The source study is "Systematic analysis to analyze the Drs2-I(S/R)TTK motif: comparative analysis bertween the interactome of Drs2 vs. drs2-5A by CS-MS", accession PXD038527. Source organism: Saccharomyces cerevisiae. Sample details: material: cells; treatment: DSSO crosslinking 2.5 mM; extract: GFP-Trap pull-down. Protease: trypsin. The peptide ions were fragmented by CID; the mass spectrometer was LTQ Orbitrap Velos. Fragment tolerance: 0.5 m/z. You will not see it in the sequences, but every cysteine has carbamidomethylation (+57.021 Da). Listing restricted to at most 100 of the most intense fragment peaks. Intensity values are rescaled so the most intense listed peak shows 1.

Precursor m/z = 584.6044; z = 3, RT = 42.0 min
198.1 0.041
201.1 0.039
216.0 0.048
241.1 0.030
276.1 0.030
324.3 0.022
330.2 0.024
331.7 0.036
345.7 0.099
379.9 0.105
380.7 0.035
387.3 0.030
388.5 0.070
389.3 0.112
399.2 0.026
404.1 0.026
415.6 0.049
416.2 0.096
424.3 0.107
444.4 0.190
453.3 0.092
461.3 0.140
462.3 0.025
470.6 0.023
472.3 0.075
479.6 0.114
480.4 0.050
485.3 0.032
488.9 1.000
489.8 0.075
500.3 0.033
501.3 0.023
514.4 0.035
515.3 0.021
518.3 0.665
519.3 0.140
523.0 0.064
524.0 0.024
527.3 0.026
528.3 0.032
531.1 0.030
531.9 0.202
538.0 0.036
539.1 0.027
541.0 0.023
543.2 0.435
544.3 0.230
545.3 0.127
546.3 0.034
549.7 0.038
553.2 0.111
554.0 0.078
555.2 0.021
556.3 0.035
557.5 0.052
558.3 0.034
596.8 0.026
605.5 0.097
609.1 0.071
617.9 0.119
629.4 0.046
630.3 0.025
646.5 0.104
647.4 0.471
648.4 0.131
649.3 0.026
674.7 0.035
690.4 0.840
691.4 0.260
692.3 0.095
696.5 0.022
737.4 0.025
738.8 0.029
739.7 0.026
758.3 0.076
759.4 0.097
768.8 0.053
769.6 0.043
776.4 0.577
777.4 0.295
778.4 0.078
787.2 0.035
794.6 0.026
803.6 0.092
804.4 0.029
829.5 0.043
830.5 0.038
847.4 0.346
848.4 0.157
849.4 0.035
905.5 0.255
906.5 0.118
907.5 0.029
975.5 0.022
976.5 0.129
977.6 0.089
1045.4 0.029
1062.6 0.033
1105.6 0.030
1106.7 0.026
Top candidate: [Gln->pyro-Glu]-QRGFAFSQAEEGGQEK
Confidence: 99%
Mods: cyclisation to pyroglutamate on the N-terminus | Elemental formula: C75H110N22O27 | Monoisotopic mass: 1750.7911 Da | Explained intensity: 68% | Cleavages seen: 11 of 15 | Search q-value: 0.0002 | Protein: Phospholipid-transporting ATPase DRS2 (DRS2, P39524) | Residues: 1272-1287 | Neutral mass: 1750.791 Da | Order taken from the database: Q1-F4, G13-Q14
Peaks accounted for: 276.1 y2, 345.7 b6++, 424.3 y8++, 453.3 b8++, 461.3 y4, 462.3 y4 isotope, 472.3 b4, 488.9 b9++, 500.3 y5-H2O, 518.3 y5, 519.3 y5 isotope, 531.9 y10++, 543.2 b5, 553.2 b10++, 605.5 y11++, 617.9 b11++, 646.5 b12++, 647.4 y6, 648.4 y6 isotope, 690.4 b6, 691.4 b6 isotope, 758.3 y7-H2O, 759.4 b7-H2O, 776.4 y7, 803.6 b15++, 847.4 y8, 848.4 y8 isotope, 905.5 b8, 906.5 b8 isotope, 975.5 y9, 976.5 b9, 977.6 b9 isotope, 1105.6 b10, 1106.7 b10 isotope